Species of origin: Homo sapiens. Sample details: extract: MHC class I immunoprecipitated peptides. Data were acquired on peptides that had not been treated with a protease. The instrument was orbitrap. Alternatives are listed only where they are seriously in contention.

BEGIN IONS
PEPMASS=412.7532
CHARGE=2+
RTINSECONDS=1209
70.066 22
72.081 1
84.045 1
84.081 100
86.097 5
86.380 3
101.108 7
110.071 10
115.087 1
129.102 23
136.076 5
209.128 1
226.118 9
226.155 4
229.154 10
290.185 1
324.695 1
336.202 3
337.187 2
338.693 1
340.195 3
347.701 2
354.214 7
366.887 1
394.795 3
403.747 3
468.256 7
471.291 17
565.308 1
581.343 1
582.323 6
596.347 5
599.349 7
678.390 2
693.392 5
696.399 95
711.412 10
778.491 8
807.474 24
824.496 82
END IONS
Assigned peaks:
229.154 → y2 +PL
471.291 → y5 +KGG
599.349 → y6 +Q
696.399 → y7 +P
226.155 → b2 +KP
354.214 → b3 +Q
596.347 → b6 +KGG
693.392 → b7 +P
582.323 → y6-NH3
340.195 → y7-NH3++
209.128 → b2-NH3
336.202 → b3-H2O
337.187 → b3-NH3
338.693 → b7-NH3++
101.108 → a1
403.747 → prec-H2O++
824.496 → prec
226.118 → internal PQ
468.256 → internal PQKGG
565.308 → internal PQKGGP
70.066 → imm(P)
84.045 → imm(Q-NH3)
84.081 → imm(K-NH3)
86.097 → imm(L/I)
Peptide: KPQKGGPL
Estimated confidence: confident, 99%
Other contenders: nothing close
Modified residues: none
Monoisotopic mass: 823.4916 Da
Explained intensity: 81%
Bonds covered: 5 of 7
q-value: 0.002
Organism: Homo sapiens
Observed mass: 823.492 Da
Order not shown by the fragments: K4-G6